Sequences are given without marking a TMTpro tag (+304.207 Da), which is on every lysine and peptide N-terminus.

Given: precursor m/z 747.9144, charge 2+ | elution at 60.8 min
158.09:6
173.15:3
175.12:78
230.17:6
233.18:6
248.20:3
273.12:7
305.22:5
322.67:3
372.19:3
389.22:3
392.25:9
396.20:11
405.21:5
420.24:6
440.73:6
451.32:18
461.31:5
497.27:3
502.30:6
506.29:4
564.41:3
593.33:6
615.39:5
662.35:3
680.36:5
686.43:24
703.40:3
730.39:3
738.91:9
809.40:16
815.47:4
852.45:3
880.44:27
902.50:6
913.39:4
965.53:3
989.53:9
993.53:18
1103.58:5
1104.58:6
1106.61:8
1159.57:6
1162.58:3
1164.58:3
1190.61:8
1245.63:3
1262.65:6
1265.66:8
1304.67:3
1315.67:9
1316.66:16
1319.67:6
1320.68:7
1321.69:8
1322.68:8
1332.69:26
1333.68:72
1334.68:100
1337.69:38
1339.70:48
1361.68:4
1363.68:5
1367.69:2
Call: SNSSEALLVDR, near certain, 99%
Modifications: only the fixed ones
Formula: C56[13C]7H108N16[15N]2O23
Theoretical neutral mass: 1493.8010 Da
Explained intensity: 37%
Cleavages seen: 9 of 10
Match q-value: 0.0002
Order not fixed by the main ion series: V9-D10
Ions assigned: 175.12 = y1, 880.44 = b6, 686.43 = y6, 993.53 = b7, 809.40 = b5, 392.25 = b1, 989.53 = y9, 738.91 = parent-H2O 2+, 1106.61 = b8, 273.12 = y2-NH3, 502.30 = y4, 158.09 = y1-NH3, 593.33 = b3, 902.50 = y8, 1104.58 = y10 isotope, 680.36 = b4, 305.22 = intact tag, 1103.58 = y10, 615.39 = y5, 506.29 = b2, 815.47 = y7, 852.45 = a6, 389.22 = y3, 372.19 = y3-NH3, 965.53 = a7, 662.35 = b4-H2O

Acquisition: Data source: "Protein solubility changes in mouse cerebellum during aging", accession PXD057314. Sampled organism(s): Mus musculus. The sample: run type: fraction series; material: cerebellum; fraction: 42. Protease for the digest: trypsin. Fragment spectra were generated by HCD and measured on Orbitrap Exploris 480.